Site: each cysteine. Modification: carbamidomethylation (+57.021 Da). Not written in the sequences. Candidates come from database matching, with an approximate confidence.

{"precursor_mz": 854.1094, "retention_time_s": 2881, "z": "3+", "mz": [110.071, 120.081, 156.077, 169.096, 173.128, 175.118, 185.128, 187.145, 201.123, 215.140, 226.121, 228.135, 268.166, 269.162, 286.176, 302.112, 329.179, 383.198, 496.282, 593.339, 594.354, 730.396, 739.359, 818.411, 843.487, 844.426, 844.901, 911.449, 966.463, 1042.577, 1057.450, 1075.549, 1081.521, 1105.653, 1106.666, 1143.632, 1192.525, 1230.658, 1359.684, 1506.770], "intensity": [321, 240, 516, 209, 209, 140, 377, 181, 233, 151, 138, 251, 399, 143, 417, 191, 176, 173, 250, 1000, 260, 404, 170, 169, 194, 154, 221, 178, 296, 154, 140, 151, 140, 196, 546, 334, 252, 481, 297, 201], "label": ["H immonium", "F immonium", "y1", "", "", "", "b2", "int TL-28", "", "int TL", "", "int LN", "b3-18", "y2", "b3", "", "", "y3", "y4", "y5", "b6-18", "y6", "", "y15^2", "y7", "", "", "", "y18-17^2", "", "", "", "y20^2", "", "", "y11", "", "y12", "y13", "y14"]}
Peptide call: LATLNVQGQEFESGGSVIHPLNLH
Estimated confidence: confident
Modifications: none
Formula: C113H178N32O36
Mass error: -0.7 ppm
Explained intensity: 68%
Backbone bonds with an ion: 15 of 23
Protein: Prenylcysteine oxidase 1 (PCYOX1, F1N2K1)
Location: 78-101

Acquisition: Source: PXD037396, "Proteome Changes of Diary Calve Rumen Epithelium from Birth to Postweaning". The sample is from Bos taurus. Protease for the digest: trypsin. The peptide ions were fragmented by HCD; the mass spectrometer was Q Exactive HF.